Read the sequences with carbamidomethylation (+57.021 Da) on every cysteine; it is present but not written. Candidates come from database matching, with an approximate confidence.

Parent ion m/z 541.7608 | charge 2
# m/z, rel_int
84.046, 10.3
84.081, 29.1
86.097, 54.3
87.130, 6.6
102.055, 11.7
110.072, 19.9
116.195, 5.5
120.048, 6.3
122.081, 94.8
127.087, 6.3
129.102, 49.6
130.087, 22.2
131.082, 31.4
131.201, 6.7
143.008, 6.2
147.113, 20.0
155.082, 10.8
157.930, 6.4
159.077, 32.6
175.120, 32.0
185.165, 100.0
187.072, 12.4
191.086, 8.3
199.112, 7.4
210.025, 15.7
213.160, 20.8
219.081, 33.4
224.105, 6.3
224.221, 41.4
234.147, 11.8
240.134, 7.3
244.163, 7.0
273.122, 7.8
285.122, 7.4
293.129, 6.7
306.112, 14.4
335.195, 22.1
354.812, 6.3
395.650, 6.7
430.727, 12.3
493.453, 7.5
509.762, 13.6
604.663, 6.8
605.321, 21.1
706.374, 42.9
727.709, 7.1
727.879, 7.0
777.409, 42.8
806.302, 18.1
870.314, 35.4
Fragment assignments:
147.113 → y1 +K
234.147 → y2 +S
335.195 → y3 +T
605.321 → y6 +GNV
706.374 → y7 +T
777.409 → y8 +A
159.077 → b2 +SA
306.112 → b3 +M[+15.9949]
129.102 → y1-H2O
130.087 → y1-NH3
131.082 → a2
509.762 → parent-CH4SO++
273.122 → internal TGN
84.081 → K-NH3 immonium
Likeliest peptide: SAM[+15.9949]ATGNVTSK
Estimated probability: 99%
Mods: oxidation on M3
Precursor mass error: -0.3 ppm
Share of listed intensity explained: 35%
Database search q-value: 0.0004
Protein match: Ubiquitin carboxyl-terminal hydrolase 10 (UBP10, P53874)
Location: 745-755
Taxon: Saccharomyces cerevisiae
Neutral mass: 1081.507 Da
Stretches of unproven order: S1-A2, G6-V8

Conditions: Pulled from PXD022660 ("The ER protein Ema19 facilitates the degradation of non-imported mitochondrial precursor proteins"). The study covers Chlamydomonas reinhardtii and Saccharomyces cerevisiae. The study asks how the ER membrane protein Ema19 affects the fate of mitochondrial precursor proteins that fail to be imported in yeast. The sample: material: cell lysate; medium: full medium with 2% glucose; extract: GFP-Trap co-immunoprecipitation, on-bead tryptic digest. Digested with trypsin. The mass spectrometer used for acquisition was Q Exactive HF. Where isotope peaks gave a fragment's charge, it was converted to its singly charged m/z.